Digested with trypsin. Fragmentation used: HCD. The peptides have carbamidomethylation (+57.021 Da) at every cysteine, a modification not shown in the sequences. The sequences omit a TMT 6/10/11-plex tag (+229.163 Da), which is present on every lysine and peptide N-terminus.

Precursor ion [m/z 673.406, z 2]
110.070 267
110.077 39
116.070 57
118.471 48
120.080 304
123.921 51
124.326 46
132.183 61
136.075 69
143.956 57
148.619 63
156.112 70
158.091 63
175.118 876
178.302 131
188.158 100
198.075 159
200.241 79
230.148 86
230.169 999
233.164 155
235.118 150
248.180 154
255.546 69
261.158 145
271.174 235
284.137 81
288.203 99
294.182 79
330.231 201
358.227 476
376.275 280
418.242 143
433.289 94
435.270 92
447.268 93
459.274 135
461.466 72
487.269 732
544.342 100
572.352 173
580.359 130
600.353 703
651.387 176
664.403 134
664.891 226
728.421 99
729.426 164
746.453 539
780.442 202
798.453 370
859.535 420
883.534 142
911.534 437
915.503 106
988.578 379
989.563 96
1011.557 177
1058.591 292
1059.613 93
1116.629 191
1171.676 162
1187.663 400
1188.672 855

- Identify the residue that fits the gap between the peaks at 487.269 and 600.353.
  A residue mass of 113.084, that of leucine or isoleucine (L/I), matches the observed gap of 113.084.

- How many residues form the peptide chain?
  Its length is 9 residues.

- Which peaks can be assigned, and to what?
  175.118 (y1 +R), 288.203 (y2 +L), 435.270 (y3 +F), 746.453 (y6 +PTL), 859.535 (y7 +L), 988.578 (y8 +E), 358.227 (b1 +Q), 487.269 (b2 +E), 600.353 (b3 +L), 798.453 (b5 +PT), 911.534 (b6 +L), 1171.676 (b8 +FL), 158.091 (y1-NH3), 271.174 (y2-NH3), 418.242 (y3-NH3), 729.426 (y6-NH3), 780.442 (b5-H2O), 330.231 (a1), 459.274 (a2), 572.352 (a3), 664.403 (parent-H2O^2), 664.891 (parent-NH3^2), 233.164 (int LF-CO), 261.158 (int LF), 120.080 (immonium F), 230.169 (cleaved tag)

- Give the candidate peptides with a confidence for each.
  {"QELPTLFLR": 0.99}

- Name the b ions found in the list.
  b1, b2, b3, b5, b6 and b8.